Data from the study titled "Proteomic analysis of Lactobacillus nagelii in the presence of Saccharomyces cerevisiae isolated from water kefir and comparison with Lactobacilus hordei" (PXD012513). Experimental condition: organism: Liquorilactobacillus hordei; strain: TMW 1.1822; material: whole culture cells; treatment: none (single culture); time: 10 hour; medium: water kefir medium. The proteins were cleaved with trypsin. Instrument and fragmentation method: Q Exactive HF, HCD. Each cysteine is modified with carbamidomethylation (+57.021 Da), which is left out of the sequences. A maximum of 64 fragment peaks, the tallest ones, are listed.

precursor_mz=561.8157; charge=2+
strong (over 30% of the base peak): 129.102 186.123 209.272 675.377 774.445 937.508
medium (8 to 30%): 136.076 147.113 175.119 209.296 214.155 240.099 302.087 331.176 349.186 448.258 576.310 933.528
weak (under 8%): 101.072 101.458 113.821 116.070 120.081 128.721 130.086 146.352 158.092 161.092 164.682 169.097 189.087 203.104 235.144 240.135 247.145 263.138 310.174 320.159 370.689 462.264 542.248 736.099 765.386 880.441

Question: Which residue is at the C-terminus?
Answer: Arginine, R.

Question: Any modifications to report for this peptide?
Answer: No, none to report.

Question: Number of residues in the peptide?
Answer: Length: 10 residues.

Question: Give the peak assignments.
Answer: {"175.119": "y1+ +R", "462.264": "y4+ +SSI", "576.310": "y5+ +N", "675.377": "y6+ +V", "774.445": "y7+ +V", "937.508": "y8+ +Y", "186.123": "b2+ +GK", "349.186": "b3+ +Y", "448.258": "b4+ +V", "158.092": "y1-NH3+", "169.097": "b2-NH3+", "331.176": "b3-H2O+", "235.144": "int YV-CO", "263.138": "int YV", "136.076": "imm(Y)"}

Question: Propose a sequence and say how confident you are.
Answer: GKYVVNSSIR
Match probability: 99%

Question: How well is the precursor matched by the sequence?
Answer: The calculated m/z comes out at 561.8169, for an error of -2.2 ppm.

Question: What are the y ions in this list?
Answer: y1, y4, y5, y6, y7 and y8.

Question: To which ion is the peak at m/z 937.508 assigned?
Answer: Identity of m/z 937.508: y8+ - the last 8 residues (YVVNSSIR), charge 1+.